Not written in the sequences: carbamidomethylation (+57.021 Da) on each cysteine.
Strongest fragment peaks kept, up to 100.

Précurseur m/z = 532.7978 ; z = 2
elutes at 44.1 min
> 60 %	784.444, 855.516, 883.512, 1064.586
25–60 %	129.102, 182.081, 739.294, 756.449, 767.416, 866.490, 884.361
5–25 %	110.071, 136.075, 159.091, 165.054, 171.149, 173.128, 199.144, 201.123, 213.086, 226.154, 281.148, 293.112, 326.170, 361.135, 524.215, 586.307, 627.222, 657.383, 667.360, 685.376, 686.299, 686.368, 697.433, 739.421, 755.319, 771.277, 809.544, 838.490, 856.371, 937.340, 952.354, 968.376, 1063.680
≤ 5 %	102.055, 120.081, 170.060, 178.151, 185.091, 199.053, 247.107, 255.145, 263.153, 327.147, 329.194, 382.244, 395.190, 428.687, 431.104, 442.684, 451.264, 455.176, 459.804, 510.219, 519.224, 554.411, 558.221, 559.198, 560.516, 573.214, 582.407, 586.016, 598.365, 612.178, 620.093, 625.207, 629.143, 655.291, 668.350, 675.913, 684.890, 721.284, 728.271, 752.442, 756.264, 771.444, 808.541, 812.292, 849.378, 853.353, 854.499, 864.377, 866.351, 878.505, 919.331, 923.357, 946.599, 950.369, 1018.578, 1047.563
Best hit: WDRKVVVY (confident, 99%)
Precursor error: -0.4 ppm
Intensity explained: 57%
Cleavages seen: 6 of 7
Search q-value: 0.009
Neutral mass: 1063.581 Da
Residues whose order the peaks leave open: R3-K4
Interpreted peaks:
imm(Y) 136.075
imm(W) 159.091
y1+ 182.081
y2+ 281.148
y6++ 382.244
b4+ 586.307
a5+ 657.383
b5-H2O+ 667.360
b5-NH3+ 668.350
b5+ 685.376
a6+ 756.449
b6-NH3+ 767.416
b6+ 784.444
a7+ 855.516
b7-NH3+ 866.490
y7+ 878.505
b7+ 883.512
precursor+ 1064.586

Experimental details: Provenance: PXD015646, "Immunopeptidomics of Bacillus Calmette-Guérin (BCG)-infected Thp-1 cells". Conditions of this sample: organism: Homo sapiens infected with Mycobacterium bovis BCG; strain: THP-1; material: macrophage-like cells (PMA-differentiated); treatment: infection with BCG-GFP; extract: HLA class I-bound peptides (W6/32 immunoprecipitation); fraction: pooled odd HPLC fractions. No digest: the peptides were measured without adding a protease. Spectrometer: Orbitrap Fusion Lumos.